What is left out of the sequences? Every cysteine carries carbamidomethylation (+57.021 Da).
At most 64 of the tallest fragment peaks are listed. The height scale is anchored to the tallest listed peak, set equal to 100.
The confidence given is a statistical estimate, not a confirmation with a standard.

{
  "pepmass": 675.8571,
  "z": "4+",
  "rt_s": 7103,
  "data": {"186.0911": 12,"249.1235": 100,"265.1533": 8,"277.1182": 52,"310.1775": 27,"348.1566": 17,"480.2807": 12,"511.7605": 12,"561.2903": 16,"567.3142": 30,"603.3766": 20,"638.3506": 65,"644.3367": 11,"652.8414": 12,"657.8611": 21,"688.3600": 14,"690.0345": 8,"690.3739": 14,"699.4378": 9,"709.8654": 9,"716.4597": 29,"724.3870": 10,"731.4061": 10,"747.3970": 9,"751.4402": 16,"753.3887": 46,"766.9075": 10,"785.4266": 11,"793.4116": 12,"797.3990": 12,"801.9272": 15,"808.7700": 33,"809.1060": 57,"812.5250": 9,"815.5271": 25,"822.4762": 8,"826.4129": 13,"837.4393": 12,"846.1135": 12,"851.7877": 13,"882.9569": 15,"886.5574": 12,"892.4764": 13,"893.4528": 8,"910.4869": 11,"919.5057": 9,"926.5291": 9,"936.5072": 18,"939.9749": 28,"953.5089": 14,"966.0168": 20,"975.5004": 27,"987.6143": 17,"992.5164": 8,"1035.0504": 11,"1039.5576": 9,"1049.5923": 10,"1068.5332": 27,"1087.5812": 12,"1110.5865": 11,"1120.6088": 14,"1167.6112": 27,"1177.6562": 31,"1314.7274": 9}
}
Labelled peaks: a2+ at 249.1235, b2+ at 277.1182, y2+ at 310.1775, b3+ at 348.1566, y4+ at 480.2807, y5+ at 567.3142, y6+ at 638.3506, y13++ at 657.8611, b20+++ at 688.3600, y20+++ at 690.0345, y20+++ isotope at 690.3739, y22+++ at 747.3970, y7+ at 751.4402, b14-H2O++ at 753.3887, y15++ at 766.9075, y24+++ at 808.7700, y24+++ isotope at 809.1060, y8+ at 822.4762, b16++ at 826.4129, y25+++ at 851.7877, b17++ at 882.9569, y9+ at 936.5072, b18++ at 939.9749, y19++ at 966.0168, b19++ at 975.5004, y10+ at 1049.5923, y22++ at 1120.6088, y12+ at 1177.6562, y13+ at 1314.7274
ID: FEALATHDAIVFAHGALNALASGLYK 0.99
Matched intensity: 61%
Bond coverage: 17 of 25
Protein: Fumarate hydratase class II (fumC, A0ABX6ELF4)
Residues: 266-291
Precursor neutral mass: 2699.399 Da
Residues whose order the peaks leave open: A5-T6, D8-V11, F12-A13, G15-A16, G23-L24, Y25-K26

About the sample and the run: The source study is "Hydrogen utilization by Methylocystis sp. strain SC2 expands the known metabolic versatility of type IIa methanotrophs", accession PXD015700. organism=Methylocystis hydrogenophila. Recorded for this sample: strain: SC2; material: cells. Cleaved with trypsin. Measurements were performed with Q Exactive as the instrument.